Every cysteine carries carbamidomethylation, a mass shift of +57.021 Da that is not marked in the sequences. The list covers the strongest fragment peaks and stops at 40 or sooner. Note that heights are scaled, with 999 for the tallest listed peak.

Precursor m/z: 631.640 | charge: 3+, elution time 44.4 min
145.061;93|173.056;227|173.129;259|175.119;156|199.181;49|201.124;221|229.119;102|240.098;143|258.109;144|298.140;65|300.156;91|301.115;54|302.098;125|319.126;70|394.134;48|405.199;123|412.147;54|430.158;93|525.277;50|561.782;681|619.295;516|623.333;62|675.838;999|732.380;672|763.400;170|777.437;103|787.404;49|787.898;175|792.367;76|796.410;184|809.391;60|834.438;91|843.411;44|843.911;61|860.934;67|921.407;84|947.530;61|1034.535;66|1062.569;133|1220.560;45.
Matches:
1. GDEQIIDALEGEYRER (99%)
Modifications: none
Bonds covered: 9 of 15
Neutral mass: 1891.898 Da
Annotation: 145.061 a2; 173.056 b2; 175.119 y1; 201.124 internal ID-CO; 229.119 internal ID; 240.098 internal EQ-H2O; 258.109 internal EQ; 300.156 internal IDA; 302.098 b3; 405.199 y6^2; 412.147 b4-H2O; 430.158 b4; 561.782 y9^2; 619.295 y10^2; 623.333 y4; 675.838 y11^2; 732.380 y12^2; 787.404 y13-H2O^2; 787.898 y13-NH3^2; 792.367 y6-NH3; 796.410 y13^2; 809.391 y6; 860.934 y14^2; 921.407 y7-NH3; 1220.560 y10-NH3

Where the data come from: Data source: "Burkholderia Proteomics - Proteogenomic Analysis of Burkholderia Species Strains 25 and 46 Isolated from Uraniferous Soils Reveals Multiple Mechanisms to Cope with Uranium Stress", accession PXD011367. The sample was taken from Burkholderia sp. H5.7(2011). Experimental condition: strain: SRS-46; genome: SAMN08567954; material: cells; treatment: untreated (no uranium); dose: 0 µM uranium; time: 1 day; medium: 4 M medium with 0.04% yeast extract. Peptides were produced with trypsin as the protease. Data were collected on Q Exactive.